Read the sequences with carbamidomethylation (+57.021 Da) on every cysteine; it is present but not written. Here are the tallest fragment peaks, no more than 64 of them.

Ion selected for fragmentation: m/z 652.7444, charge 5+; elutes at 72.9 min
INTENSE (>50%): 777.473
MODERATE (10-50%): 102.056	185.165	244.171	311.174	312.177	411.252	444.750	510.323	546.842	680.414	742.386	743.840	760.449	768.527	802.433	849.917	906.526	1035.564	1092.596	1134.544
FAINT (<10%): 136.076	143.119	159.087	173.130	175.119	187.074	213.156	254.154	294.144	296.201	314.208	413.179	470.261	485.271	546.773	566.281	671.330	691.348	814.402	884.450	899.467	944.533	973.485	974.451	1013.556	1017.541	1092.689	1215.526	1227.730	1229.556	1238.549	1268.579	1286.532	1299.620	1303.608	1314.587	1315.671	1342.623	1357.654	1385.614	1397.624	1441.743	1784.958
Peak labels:
mz,ion
175.119,y1 +R
312.177,y2 +H
411.252,y3 +V
510.323,y4 +V
680.414,y6 +GI
777.473,y7 +P
906.526,y8 +E
1035.564,y9 +E
1092.596,y10 +G
213.156,b2 +VI
314.208,b3 +T
1441.743,b13
814.402,b15²⁺ +GE
849.917,b16²⁺ +A
899.467,b17²⁺ +V
742.386,b22³⁺
760.449,y7-NH3
444.750,y8-H2O²⁺
1017.541,y9-H2O
296.201,b3-H2O
185.165,a2
102.056,imm(E)
136.076,imm(Y)
Top hit: VITVEDHYKEGGLGEAVLSAVGEEPGIVVHR
Conf.: 99%
Modified residues: none; Elemental formula: C144H231N39O47; Cleavages seen: 15 of 30; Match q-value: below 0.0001

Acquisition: This sample is of Cyprinus carpio origin. Recorded for this sample: material: skin mucus; treatment: non-exposed control; group: non-exposed control. Proteins were cut into peptides with trypsin. Acquisition instrument: TripleTOF 5600.